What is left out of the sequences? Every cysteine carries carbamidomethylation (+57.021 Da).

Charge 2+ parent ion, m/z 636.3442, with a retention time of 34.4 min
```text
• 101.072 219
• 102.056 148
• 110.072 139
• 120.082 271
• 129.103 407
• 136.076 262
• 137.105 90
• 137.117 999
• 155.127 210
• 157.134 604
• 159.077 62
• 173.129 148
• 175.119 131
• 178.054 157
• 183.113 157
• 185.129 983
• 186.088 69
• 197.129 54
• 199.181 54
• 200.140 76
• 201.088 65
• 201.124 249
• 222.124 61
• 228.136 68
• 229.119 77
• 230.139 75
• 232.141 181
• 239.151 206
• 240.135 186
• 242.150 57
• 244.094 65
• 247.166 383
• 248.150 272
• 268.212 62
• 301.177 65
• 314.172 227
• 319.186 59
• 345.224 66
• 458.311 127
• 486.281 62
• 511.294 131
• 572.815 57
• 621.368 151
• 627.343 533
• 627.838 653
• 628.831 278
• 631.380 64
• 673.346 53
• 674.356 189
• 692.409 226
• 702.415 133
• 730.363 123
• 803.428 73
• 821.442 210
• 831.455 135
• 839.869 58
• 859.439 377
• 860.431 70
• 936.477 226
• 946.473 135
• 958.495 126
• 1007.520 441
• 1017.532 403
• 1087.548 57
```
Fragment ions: y1 +K(+8) = 155.13, y4 +EQV = 511.29, y5 +Y = 674.36, y7 +GQ = 859.44, y8 +V = 958.50, y9 +E = 1087.55, b2 +LA = 185.13, b3 +E = 314.17, y1-H2O = 137.12, a2 = 157.13, p-H2O++ = 627.34, p-NH3++ = 627.84, immonium Q = 101.07, immonium E = 102.06, immonium Y = 136.08
Possible identities:
1) LAEVGQYEQVK(+8), very strong
Mods: a heavy SILAC label on K11 | Molecular formula: C50[13C]6H90N12[15N]2O19 | Monoisotopic mass: 1270.6649 Da | Intensity explained: 45% | Cleavages seen: 6 of 10 | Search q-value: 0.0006 | Protein: CCR4-NOT transcription complex subunit 1 (CNOT1, A5YKK6) | Precursor neutral mass: 1270.674 Da | Residues the ladder does not order: L1-A2, G5-Q6, E8-V10

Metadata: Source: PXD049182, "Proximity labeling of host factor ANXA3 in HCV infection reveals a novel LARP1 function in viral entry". Conditions of this sample: organism: Homo sapiens; hepatitis C virus; strain: Huh7.5; material: cell lysate streptavidin pull-down; extract: biotinylated proteins, streptavidin enrichment, in-gel trypsin digest. The peptides result from digestion with trypsin. Which instrument and fragmentation? Q Exactive and HCD.